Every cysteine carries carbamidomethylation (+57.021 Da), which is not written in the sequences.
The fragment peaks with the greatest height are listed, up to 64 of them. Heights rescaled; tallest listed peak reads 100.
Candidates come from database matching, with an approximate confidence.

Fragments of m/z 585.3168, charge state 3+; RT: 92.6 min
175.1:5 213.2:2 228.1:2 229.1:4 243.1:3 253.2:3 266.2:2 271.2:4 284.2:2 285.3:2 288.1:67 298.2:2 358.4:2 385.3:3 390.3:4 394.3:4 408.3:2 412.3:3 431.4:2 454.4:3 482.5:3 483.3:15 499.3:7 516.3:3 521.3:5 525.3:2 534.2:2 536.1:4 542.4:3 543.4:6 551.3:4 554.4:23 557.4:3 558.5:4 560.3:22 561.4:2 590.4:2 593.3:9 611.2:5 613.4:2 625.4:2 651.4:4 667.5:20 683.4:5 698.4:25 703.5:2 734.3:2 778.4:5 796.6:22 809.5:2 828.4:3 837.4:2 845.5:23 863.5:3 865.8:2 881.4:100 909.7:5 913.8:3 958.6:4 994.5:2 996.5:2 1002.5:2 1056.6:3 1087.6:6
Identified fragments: {"284.2": "y2 +HK", "412.3": "y3 +Q", "483.3": "y4 +A", "554.4": "y5 +A", "667.5": "y6 +I", "796.6": "y7 +E", "909.7": "y8 +L", "1056.6": "y9 +F", "385.3": "b3 +RVE", "499.3": "b4 +N", "698.4": "b6 +AQ", "845.5": "b7 +F", "958.6": "b8 +L", "1087.6": "b9 +E", "394.3": "y3-H2O", "778.4": "y7-H2O"}
Likeliest peptide: RVENAQFLEIAAQHK
Confidence: very strong
Other contenders: none in contention
PTMs: none; Formula: C77H124N24O23; Calculated mass: 1752.9271 Da; Error: +0.8 ppm; Intensity explained: 34%; Cleavages seen: 10 of 14; Order taken from the database: R1-E3, A5-Q6, H14-K15

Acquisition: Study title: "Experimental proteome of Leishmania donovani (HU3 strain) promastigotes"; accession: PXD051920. The analysed material came from Leishmania donovani. Digestion enzyme: trypsin. Spectra from LTQ Orbitrap Velos. Fragments were measured at unit resolution, so match them within 0.5 m/z.